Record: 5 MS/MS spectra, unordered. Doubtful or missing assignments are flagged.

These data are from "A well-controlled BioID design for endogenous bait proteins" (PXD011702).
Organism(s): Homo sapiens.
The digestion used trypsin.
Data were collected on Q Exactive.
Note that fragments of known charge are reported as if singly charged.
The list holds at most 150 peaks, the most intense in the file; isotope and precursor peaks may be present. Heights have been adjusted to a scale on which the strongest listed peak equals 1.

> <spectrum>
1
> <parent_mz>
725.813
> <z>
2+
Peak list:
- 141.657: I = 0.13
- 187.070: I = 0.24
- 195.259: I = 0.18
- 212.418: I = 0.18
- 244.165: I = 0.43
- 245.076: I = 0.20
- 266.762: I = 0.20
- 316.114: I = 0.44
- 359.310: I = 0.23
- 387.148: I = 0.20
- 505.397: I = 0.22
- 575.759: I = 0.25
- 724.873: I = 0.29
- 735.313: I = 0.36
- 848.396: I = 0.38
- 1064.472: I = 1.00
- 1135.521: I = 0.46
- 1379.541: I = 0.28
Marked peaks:
244.17,y2
735.31,y6
848.40,y7
1064.47,y9
1135.52,y10
187.07,b2
316.11,b3
387.15,b4
245.08,int DE
Putative peptide: ADEASELAC[+119.0041]PTPK
Estimated probability: 0.85
Cleavages seen: 6 of 12 | Neutral mass: 1449.611 Da | Order not shown by the fragments: A1-D2, S5-E6, A8-T11, P12-K13

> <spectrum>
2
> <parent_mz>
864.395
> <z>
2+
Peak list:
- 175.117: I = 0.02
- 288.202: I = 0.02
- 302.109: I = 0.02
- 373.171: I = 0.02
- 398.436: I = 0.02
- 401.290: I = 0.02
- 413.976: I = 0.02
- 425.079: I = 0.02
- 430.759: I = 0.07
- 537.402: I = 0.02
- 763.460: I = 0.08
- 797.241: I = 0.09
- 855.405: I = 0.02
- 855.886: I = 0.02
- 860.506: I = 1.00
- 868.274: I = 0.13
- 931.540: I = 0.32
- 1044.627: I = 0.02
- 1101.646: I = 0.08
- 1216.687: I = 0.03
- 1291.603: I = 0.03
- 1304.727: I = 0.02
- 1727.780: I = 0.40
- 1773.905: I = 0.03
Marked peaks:
175.12,y1
288.20,y2
401.29,y3
763.46,y6
860.51,y7
430.76,y7²⁺
931.54,y8
1044.63,y9
1101.65,y10
1216.69,y11
425.08,b3
797.24,b7
868.27,b8
855.41,precursor-H2O²⁺
855.89,precursor-NH3²⁺
1727.78,precursor
373.17,int SDGL
Putative peptide: C[+119.0041]SDSDGLAPPQHLIR
Estimated probability: 0.85
Cleavages seen: 10 of 14 | Neutral mass: 1726.775 Da | Order not shown by the fragments: C1-D3, P10-H12

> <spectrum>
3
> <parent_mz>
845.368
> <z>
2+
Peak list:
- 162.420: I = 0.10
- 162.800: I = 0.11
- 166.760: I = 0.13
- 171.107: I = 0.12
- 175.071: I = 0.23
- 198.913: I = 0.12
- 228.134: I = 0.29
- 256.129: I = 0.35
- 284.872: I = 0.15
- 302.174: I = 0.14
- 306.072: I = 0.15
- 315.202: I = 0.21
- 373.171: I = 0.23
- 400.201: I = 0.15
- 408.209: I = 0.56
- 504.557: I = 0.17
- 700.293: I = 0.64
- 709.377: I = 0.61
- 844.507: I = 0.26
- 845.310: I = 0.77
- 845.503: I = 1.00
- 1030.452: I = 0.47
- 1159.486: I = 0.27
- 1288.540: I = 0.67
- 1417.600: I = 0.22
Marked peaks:
408.21,y4
709.38,y7
1030.45,y9
1159.49,y10
1288.54,y11
175.07,b2
700.29,y12-NH3²⁺
256.13,b3-H2O
228.13,int VQ
Putative peptide: SSVQEEC[+119.0041]VSTISSSK
Estimated probability: 0.40
Neutral mass: 1688.721 Da

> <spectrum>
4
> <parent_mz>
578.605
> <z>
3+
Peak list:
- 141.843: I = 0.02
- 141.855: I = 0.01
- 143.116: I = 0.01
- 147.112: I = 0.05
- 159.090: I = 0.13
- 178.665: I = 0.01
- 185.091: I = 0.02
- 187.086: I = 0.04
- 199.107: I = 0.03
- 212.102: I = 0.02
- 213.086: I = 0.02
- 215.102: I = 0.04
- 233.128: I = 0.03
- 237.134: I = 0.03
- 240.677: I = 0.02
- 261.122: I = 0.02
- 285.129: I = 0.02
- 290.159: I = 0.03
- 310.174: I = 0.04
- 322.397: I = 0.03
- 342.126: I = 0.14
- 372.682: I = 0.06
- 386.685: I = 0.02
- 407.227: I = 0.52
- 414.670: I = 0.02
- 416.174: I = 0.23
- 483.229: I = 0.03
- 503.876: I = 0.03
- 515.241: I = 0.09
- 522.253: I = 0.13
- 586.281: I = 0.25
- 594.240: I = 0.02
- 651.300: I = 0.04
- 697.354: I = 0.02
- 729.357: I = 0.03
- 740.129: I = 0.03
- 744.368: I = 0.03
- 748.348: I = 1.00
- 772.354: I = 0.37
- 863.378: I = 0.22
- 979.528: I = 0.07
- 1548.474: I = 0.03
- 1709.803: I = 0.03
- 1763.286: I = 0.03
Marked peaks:
147.11,y1
310.17,y2
407.23,y3
522.25,y4
651.30,y5
748.35,y6
863.38,y7
416.17,b3
515.24,b4
586.28,b5
772.35,b6
386.69,b6²⁺
185.09,int DP-CO
213.09,int DP
215.10,int VD
233.13,int PY-CO
237.13,int HV
261.12,int PY
342.13,int DPE
159.09,W immonium
Putative peptide: MFHVAWVDPEDPYK
Estimated probability: 0.99
Cleavages seen: 11 of 13 | Neutral mass: 1732.793 Da | Order not shown by the fragments: M1-H3

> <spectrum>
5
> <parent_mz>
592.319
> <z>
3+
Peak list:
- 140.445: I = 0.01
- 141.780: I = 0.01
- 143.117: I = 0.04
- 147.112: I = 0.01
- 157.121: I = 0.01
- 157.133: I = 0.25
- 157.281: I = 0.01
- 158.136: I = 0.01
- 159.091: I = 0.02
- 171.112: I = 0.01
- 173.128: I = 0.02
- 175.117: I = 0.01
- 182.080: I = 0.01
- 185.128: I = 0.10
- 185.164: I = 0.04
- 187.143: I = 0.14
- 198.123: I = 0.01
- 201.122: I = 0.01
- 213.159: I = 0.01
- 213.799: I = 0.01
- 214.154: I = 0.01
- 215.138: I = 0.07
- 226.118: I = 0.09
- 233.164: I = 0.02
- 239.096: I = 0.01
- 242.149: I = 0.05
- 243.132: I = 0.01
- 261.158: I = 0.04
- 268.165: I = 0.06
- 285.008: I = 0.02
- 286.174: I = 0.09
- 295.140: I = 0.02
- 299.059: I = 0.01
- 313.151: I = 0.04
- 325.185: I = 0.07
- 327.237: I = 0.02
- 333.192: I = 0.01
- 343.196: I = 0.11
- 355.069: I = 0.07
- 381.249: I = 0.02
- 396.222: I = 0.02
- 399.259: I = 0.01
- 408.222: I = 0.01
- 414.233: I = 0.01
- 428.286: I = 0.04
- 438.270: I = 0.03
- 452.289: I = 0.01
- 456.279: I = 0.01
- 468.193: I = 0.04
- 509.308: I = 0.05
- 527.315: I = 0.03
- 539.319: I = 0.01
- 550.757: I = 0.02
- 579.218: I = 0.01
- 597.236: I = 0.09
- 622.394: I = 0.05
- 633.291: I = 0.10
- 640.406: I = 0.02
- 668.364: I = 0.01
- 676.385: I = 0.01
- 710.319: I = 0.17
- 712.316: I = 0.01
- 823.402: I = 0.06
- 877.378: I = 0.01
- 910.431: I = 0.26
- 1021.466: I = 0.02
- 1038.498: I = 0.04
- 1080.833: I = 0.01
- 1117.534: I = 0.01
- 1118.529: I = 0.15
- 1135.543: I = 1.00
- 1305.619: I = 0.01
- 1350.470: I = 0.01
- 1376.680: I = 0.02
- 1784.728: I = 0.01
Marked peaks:
147.11,y1
468.19,y3
597.24,y4
710.32,y5
823.40,y6
910.43,y7
1038.50,y8
1135.54,y9
1376.68,y12
185.13,b2
286.17,b3
399.26,b4
527.32,b6
640.41,b7
579.22,y4-H2O
1021.47,y8-NH3
1117.53,y9-H2O
1118.53,y9-NH3
268.17,b3-H2O
381.25,b4-H2O
452.29,b5-H2O
509.31,b6-H2O
622.39,b7-H2O
157.13,a2
143.12,int GI-CO
171.11,int GI
173.13,int SI-CO
187.14,int IT-CO
198.12,int PQ-CO
201.12,int SI
215.14,int IT
226.12,int PQ
242.15,int IAG
243.13,int IE
295.14,int PQS-H2O
313.15,int PQS
343.20,int TIAG
396.22,int GIPQ
539.32,int PQSII
158.14,a2 13C
Putative peptide: AITIAGIPQSIIEC[+119.0041]VK
Estimated probability: 0.85
Cleavages seen: 12 of 15 | Neutral mass: 1773.935 Da | Order not shown by the fragments: A1-I2, A5-G6, C14-V15